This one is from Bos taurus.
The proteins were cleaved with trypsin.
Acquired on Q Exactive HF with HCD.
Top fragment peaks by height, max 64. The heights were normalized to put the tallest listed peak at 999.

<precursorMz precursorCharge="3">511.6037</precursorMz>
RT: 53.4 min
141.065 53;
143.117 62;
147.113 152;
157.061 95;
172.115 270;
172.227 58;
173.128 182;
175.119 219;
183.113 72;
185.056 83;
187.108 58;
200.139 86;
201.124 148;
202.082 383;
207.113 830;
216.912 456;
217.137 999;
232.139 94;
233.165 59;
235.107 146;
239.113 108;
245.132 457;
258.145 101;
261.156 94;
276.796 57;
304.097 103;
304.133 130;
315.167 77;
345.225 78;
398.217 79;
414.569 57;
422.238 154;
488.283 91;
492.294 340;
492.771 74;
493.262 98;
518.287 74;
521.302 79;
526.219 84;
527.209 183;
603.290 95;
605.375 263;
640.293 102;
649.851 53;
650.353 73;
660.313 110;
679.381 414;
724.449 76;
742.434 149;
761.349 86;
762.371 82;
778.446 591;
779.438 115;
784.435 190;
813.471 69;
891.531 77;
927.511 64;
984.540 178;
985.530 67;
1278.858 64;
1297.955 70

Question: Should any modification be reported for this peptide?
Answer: No, there is none to report.

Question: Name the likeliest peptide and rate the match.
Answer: AYSNLGNAHIFLGR 0.99

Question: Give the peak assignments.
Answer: 175.12 (y1); 207.11 (a2); 232.14 (y2); 235.11 (b2); 304.13 (b3-H2O); 315.17 (int(SNL)); 345.23 (y3); 398.22 (int(HIF)); 492.29 (y4); 492.77 (y9++); 605.38 (y5); 649.85 (y12++); 650.35 (y12++ M+1); 742.43 (y6); 813.47 (y7); 927.51 (y8); 984.54 (y9)

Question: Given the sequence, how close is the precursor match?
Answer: The theoretical value, m/z 511.6038, yields a relative error of -0.2 ppm.

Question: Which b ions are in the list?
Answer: b2.

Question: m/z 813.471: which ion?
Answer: Ion y7 is the peak at m/z 813.471: the last 7 residues (AHIFLGR), charge 1+.